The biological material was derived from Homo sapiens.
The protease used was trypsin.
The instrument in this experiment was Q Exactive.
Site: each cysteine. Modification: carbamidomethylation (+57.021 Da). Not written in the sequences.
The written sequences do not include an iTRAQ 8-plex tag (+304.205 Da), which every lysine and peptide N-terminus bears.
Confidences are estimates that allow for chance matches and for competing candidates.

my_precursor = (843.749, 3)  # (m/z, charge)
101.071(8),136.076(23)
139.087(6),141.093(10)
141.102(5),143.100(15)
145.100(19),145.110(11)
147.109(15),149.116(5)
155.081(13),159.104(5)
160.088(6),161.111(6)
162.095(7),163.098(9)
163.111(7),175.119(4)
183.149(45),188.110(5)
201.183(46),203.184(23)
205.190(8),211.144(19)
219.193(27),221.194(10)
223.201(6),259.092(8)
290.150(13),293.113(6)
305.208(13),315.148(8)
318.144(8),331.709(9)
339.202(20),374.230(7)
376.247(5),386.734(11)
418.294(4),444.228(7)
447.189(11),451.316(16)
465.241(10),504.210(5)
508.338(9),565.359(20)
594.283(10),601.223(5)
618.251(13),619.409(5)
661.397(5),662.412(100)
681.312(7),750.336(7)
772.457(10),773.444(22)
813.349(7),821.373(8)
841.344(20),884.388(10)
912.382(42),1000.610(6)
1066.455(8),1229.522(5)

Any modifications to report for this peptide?
None.

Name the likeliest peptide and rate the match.
CESCAPGYEGNPIQPGGK (confidence 0.99)

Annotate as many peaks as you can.
451.316 y1; 508.338 y2; 565.359 y3; 662.412 y4; 331.709 y4²⁺; 1000.610 y7; 465.241 b1; 594.283 b2; 681.312 b3; 841.344 b4; 912.382 b5; 1066.455 b7; 1229.522 b8; 773.444 y5-NH3; 813.349 a4; 884.388 a5; 318.144 int(PGY); 339.202 int(PIQ); 447.189 int(PGYE); 504.210 int(PGYEG); 618.251 int(PGYEGN); 101.071 imm(Q); 136.076 imm(Y); 305.208 whole tag

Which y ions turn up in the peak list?
y1, y2, y3, y4 and y7.